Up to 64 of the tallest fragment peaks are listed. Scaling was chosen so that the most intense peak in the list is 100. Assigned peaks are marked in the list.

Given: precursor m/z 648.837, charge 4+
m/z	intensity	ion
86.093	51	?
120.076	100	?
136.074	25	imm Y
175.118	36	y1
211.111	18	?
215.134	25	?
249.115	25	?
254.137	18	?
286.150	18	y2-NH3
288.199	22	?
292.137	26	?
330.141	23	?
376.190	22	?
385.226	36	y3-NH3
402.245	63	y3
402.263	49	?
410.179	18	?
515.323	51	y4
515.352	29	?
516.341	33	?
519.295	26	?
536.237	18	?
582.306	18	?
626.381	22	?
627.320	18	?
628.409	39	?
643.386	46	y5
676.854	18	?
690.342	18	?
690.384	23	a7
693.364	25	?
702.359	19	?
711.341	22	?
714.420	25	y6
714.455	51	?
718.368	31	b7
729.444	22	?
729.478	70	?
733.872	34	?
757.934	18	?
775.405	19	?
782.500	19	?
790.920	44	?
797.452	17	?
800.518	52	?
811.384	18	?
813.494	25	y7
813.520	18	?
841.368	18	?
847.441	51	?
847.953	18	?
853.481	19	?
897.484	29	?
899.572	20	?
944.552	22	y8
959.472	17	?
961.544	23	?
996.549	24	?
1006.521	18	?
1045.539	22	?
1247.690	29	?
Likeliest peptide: GAIYLAEEAC(cam)PGISDTMVAQLVQR - probable, 90%
Modified residues: carbamidomethylation on C10
Bonds covered: 8 of 23
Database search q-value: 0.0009
Protein match: Serine/threonine-protein kinase 24 (STK24, Q9Y6E0)
Protein positions: 406-429
Taxon: Homo sapiens
Measured neutral mass: 2591.319 Da
Order not shown by the fragments: G1-E7, E8-T16, V22-Q23

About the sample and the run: The sample derives from Homo sapiens. Conditions of this sample: strain: 414C2 induced pluripotent stem cell line; material: cells. Protein digestion was performed with trypsin. Spectrometer: TripleTOF 5600.